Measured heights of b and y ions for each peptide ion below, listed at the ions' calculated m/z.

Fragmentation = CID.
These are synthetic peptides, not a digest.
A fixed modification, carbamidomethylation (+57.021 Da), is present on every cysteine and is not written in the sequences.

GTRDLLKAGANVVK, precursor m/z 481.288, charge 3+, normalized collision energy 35
- [147.113, 50] = y1
- [215.606, 20] = b4++
- [246.181, 60] = y2
- [265.668, 20] = y5++
- [272.148, 20] = b5++
- [315.178, 180] = b3
- [328.690, 10] = b6++
- [329.698, 60] = y7++
- [345.250, 30] = y3
- [392.737, 120] = b7++
- [393.745, 360] = y8++
- [428.256, 580] = b8++
- [430.204, 350] = b4
- [450.287, 160] = y9++
- [456.767, 70] = b9++
- [459.293, 360] = y4
- [492.285, 30] = b10++
- [506.829, 540] = y10++
- [530.330, 100] = y5
- [543.289, 140] = b5
- [549.307, 160] = b11++
- [564.343, 30] = y11++
- [587.351, 550] = y6
- [598.841, 330] = b12++
- [648.375, 300] = b13++
- [656.373, 990] = b6
- [658.388, 1000] = y7
- [784.468, 170] = b7
- [786.483, 150] = y8
- [855.505, 30] = b8
- [983.563, 10] = b10

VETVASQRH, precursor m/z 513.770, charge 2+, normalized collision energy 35
- [156.077, 160] = y1
- [229.118, 160] = b2
- [299.656, 100] = y5++
- [312.178, 220] = y2
- [330.166, 160] = b3
- [349.191, 40] = y6++
- [399.714, 1000] = y7++
- [429.234, 40] = b4
- [436.235, 110] = b8++
- [440.236, 150] = y3
- [464.236, 150] = y8++
- [500.271, 50] = b5
- [527.268, 340] = y4
- [587.304, 10] = b6
- [598.306, 810] = y5
- [697.374, 220] = y6
- [798.422, 410] = y7
- [871.463, 480] = b8

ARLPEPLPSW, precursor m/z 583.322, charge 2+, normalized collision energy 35
- [205.097, 50] = y1
- [292.129, 50] = y2
- [341.230, 30] = b3
- [389.182, 800] = y3
- [438.282, 90] = b4
- [481.277, 60] = b9++
- [567.325, 230] = b5
- [599.319, 160] = y5
- [664.378, 10] = b6
- [777.462, 1000] = b7
- [825.414, 40] = y7
- [938.498, 20] = y8
- [961.547, 100] = b9

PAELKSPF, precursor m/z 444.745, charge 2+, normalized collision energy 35
- [166.086, 125] = y1
- [169.097, 542] = b2
- [263.139, 681] = y2
- [270.163, 28] = b5++
- [298.140, 417] = b3
- [350.171, 375] = y3
- [362.205, 417] = b7++
- [396.219, 28] = y7++
- [411.224, 375] = b4
- [478.266, 931] = y4
- [539.319, 458] = b5
- [591.350, 569] = y5
- [626.351, 250] = b6
- [720.393, 1000] = y6
- [723.404, 56] = b7
- [791.430, 444] = y7

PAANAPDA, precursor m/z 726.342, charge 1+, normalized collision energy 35
- [240.134, 60] = b3
- [302.135, 220] = y3
- [354.177, 150] = b4
- [373.172, 50] = y4
- [425.214, 1000] = b5
- [487.215, 40] = y5
- [522.267, 40] = b6
- [558.252, 70] = y6
- [629.289, 10] = y7
- [637.294, 280] = b7

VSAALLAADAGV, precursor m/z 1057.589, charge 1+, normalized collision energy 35
- [442.266, 20] = b5
- [503.246, 30] = y6
- [555.350, 90] = b6
- [616.330, 50] = y7
- [626.387, 160] = b7
- [697.424, 210] = b8
- [729.414, 40] = y8
- [812.451, 490] = b9
- [871.488, 30] = y10
- [883.488, 1000] = b10
- [940.510, 690] = b11
- [958.520, 40] = y11

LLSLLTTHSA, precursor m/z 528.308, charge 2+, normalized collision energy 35
- [177.087, 50] = y2
- [227.175, 230] = b2
- [258.624, 30] = y5++
- [314.146, 180] = y3
- [315.166, 40] = y6++
- [415.194, 250] = y4
- [427.292, 220] = b4
- [440.269, 90] = b8++
- [471.766, 50] = y9++
- [483.785, 260] = b9++
- [516.241, 520] = y5
- [540.376, 150] = b5
- [629.325, 350] = y6
- [641.423, 70] = b6
- [742.409, 140] = y7
- [829.441, 1000] = y8
- [879.530, 160] = b8
- [942.525, 20] = y9

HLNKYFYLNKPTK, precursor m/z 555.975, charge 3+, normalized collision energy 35
- [247.148, 36] = b4++
- [248.160, 54] = y2
- [251.150, 447] = b2
- [294.179, 18] = y5++
- [328.679, 125] = b5++
- [345.213, 286] = y3
- [350.721, 54] = y6++
- [365.193, 54] = b3
- [402.214, 428] = b6++
- [432.253, 196] = y7++
- [473.308, 161] = y4
- [483.745, 286] = b7++
- [493.288, 286] = b4
- [505.787, 214] = y8++
- [540.287, 447] = b8++
- [587.351, 768] = y5
- [597.309, 125] = b9++
- [651.366, 107] = y10++
- [656.352, 161] = b5
- [661.356, 339] = b10++
- [700.435, 786] = y6
- [708.388, 1000] = y11++
- [709.883, 214] = b11++
- [760.406, 482] = b12++
- [764.930, 821] = y12++
- [803.420, 143] = b6
- [863.499, 500] = y7
- [966.483, 89] = b7
- [1010.567, 214] = y8
- [1079.567, 36] = b8
- [1173.630, 54] = y9
- [1193.610, 18] = b9

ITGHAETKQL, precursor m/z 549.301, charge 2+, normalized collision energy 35
- [215.139, 50] = b2
- [260.160, 260] = y2
- [388.255, 30] = y3
- [409.219, 130] = b4
- [413.725, 120] = y7++
- [419.725, 130] = b8++
- [442.235, 330] = y8++
- [480.257, 140] = b5
- [483.754, 1000] = b9++
- [489.303, 320] = y4
- [492.759, 640] = y9++
- [609.299, 160] = b6
- [618.346, 50] = y5
- [689.383, 140] = y6
- [710.347, 180] = b7
- [826.442, 20] = y7
- [838.442, 580] = b8
- [883.463, 110] = y8
- [966.500, 20] = b9
- [984.511, 20] = y9

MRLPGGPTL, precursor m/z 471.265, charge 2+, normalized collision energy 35
- [233.150, 20] = y2
- [288.149, 110] = b2
- [330.202, 100] = y3
- [355.194, 120] = b7++
- [387.224, 60] = y4
- [401.233, 360] = b3
- [405.745, 1000] = y8++
- [444.245, 20] = y5
- [498.286, 20] = b4
- [541.298, 340] = y6
- [555.307, 60] = b5
- [612.329, 170] = b6
- [654.382, 130] = y7
- [810.429, 210] = b8

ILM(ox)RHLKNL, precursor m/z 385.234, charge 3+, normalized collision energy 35
- [132.102, 20] = y1
- [227.175, 40] = b2
- [246.145, 20] = y2
- [312.695, 10] = y5++
- [334.189, 50] = b5++
- [374.240, 40] = y3
- [390.746, 20] = y6++
- [454.779, 130] = b7++
- [464.263, 390] = y7++
- [487.324, 30] = y4
- [511.800, 80] = b8++
- [520.805, 1000] = y8++
- [667.371, 10] = b5